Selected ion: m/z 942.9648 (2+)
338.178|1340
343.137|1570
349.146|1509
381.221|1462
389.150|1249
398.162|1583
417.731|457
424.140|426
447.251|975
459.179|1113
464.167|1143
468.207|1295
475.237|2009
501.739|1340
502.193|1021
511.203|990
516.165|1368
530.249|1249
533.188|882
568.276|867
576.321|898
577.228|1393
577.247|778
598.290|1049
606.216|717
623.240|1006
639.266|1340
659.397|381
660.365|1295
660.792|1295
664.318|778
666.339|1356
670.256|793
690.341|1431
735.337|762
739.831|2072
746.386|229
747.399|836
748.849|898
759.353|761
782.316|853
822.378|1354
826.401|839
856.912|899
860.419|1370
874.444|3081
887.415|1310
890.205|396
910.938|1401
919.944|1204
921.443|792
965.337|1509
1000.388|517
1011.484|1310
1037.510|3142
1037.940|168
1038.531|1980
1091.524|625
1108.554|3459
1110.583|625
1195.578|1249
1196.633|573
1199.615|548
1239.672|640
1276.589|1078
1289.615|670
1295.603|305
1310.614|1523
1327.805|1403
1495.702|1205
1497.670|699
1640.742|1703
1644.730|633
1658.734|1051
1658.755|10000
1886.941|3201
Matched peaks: 1658.755 (y14) | 1108.554 (y9) | 1037.510 (y8) | 874.444 (y7) | 739.831 (y13-NH3++) | 475.237 (y3) | 1640.742 (y14-H2O) | 1310.614 (y11) | 349.146 (int YGQ) | 690.341 (b6) | 338.178 (y2) | 1011.484 (b9) | 1195.578 (y10) | 1495.702 (y13) | 598.290 (y10++) | 447.251 (b4) | 759.353 (b7-H2O) | 1091.524 (y9-NH3) | 746.386 (y6)
ID: LIYGQDSAYQSIAHYR
Posterior probability: 0.99
Molecular formula: C85H125N23O26 | Calculated mass: 1883.9166 Da | Error: -0.8 ppm | Backbone bonds with an ion: 11 of 15 | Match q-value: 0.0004 | Source protein: Emerin (Emd, O08579) | Position in protein: 153-168 | Taxon: Mus musculus | Precursor neutral mass: 1883.915 Da | Stretches of unproven order: S11-A13, Y15-R16

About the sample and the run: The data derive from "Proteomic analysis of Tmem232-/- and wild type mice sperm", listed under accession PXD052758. The analysed material came from Mus musculus. The study asks how loss of the transmembrane protein TMEM232 causes immotile, malformed sperm and male infertility in mice. Sperm from caudal epididymides of three Tmem232 knockout and three wild-type adult mice were compared by TMT-labelled quantitative proteomics. Conditions of this sample: material: sperm from caudal epididymis; time: 8 weeks old; multiplexed genotypes: Tmem232 knockout and wild type. For digestion, trypsin was used. Recorded on timsTOF Pro. These are deconvoluted peaks, so an ion of higher charge, the precursor included, can appear at its 1+ m/z.